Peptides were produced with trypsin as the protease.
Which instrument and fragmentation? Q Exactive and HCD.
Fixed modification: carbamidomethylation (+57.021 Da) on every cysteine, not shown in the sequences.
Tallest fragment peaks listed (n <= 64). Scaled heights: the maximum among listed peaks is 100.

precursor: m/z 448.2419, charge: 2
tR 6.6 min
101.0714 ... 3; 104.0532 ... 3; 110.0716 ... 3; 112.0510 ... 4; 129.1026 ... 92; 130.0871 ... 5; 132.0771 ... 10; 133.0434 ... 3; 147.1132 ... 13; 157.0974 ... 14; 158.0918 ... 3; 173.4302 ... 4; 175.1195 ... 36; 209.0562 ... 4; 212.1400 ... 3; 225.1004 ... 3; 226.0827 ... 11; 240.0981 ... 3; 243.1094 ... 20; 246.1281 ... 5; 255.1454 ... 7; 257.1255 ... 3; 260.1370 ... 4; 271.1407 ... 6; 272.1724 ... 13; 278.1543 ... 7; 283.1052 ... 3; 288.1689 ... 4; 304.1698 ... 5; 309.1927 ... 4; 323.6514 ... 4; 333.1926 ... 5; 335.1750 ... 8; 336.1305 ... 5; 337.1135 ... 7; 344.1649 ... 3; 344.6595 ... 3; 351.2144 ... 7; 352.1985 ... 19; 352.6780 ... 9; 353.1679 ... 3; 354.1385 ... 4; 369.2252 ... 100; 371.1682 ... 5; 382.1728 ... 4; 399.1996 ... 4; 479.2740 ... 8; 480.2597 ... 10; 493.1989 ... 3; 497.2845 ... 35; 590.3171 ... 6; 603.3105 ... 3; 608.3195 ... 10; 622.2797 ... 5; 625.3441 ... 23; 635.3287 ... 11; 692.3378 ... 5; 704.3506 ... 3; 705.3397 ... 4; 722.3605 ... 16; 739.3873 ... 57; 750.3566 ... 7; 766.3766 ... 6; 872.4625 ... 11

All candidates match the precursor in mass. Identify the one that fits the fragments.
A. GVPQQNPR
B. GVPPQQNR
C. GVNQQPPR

The answer is C, GVNQQPPR. b and y ions matched to peaks: 4 for A, 3 for B and 9 for C.

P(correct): 99%
Peak identities: 175.12 is y1 | 272.17 is y2 | 369.23 is y3 | 497.28 is y4 | 625.34 is y5 | 739.39 is y6 | 157.10 is b2 | 271.14 is b3 | 399.20 is b4 | 158.09 is y1-17 | 255.15 is y2-17 | 351.21 is y3-18 | 352.20 is y3-17 | 479.27 is y4-18 | 480.26 is y4-17 | 608.32 is y5-17 | 722.36 is y6-17 | 382.17 is b4-17 | 129.10 is a2 | 243.11 is int. NQ | 257.13 is int. QQ | 371.17 is int. NQQ | 101.07 is immonium Q